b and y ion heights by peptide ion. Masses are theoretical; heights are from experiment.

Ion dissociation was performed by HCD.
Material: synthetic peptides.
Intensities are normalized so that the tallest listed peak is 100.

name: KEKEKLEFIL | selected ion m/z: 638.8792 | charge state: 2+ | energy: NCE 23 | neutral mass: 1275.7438
# Peak m/z,Rel. Int.,assignment
132.102,1,y1
245.186,5,y2
258.145,1,b2
516.790,13,b8^2
573.332,100,b9^2
574.832,3,y9^2
643.377,2,b5
756.461,3,b6
885.504,5,b7
891.519,2,y7
1019.614,5,y8
1032.572,7,b8
1148.656,6,y9

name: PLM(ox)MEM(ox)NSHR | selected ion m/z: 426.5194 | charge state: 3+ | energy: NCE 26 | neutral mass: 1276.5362
# Peak m/z,Rel. Int.,assignment
156.593,4,y2^2
175.119,53,y1
200.109,23,y3^2
211.144,58,b2
257.130,11,y4^2
312.178,56,y2
330.648,18,y5^2
358.180,68,b3
395.169,11,y6^2
399.210,88,y3
460.689,37,y7^2
489.220,47,b4
513.253,94,y4
534.207,100,y8^2
590.749,63,y9^2
618.263,47,b5
660.288,31,y5
765.298,15,b6
789.331,29,y6
920.371,26,y7

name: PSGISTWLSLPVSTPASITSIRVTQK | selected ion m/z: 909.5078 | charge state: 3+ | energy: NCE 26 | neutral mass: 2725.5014
# Peak m/z,Rel. Int.,assignment
147.113,13,y1
185.092,9,b2
242.114,18,b3
355.198,32,b4
442.230,17,b5
543.277,10,b6
631.389,6,y5
650.883,35,y12^2
701.407,16,y13^2
729.357,16,b7
744.923,12,y14^2
842.441,25,b8
842.983,100,y16^2
899.525,27,y17^2
929.473,17,b9
932.552,21,y8
943.041,58,y18^2
999.583,49,y19^2
1042.557,36,b10
1092.623,37,y20^2
1143.147,17,y21^2
1186.663,39,y22^2
1300.758,41,y12